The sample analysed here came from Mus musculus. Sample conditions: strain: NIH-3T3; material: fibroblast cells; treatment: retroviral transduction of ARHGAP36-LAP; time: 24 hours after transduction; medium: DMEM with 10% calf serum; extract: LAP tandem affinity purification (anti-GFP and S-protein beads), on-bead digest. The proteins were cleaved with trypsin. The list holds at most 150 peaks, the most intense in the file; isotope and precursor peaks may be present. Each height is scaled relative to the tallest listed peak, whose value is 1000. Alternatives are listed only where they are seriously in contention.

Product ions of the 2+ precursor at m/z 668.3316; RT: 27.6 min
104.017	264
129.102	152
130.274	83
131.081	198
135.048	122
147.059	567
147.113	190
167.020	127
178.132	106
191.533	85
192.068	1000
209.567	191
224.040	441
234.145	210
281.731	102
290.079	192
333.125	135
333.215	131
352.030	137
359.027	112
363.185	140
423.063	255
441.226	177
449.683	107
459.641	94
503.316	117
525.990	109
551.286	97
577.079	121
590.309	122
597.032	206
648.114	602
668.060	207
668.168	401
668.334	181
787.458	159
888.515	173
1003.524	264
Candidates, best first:
* SAC(pam)DTGNLAVVSK: confident
Modifications: propionamide on C3
Formula: C54H94N16O21S
Intensity explained: 24%
Bond coverage: 7 of 12
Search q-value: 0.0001
Protein: Transcriptional repressor NF-X1 (Nfx1, B1AY10)
Protein positions: 287-299
Neutral mass: 1334.649 Da
Order not shown by the fragments: S1-C3, G6-L8, A9-V10
Fragment annotation: 147.113 y1+, 234.145 y2+, 333.215 y3+, 503.316 y5+, 787.458 y8+, 888.515 y9+, 1003.524 y10+, 333.125 b3+, 129.102 y1-H2O+, 131.081 a2+, 668.334 precursor++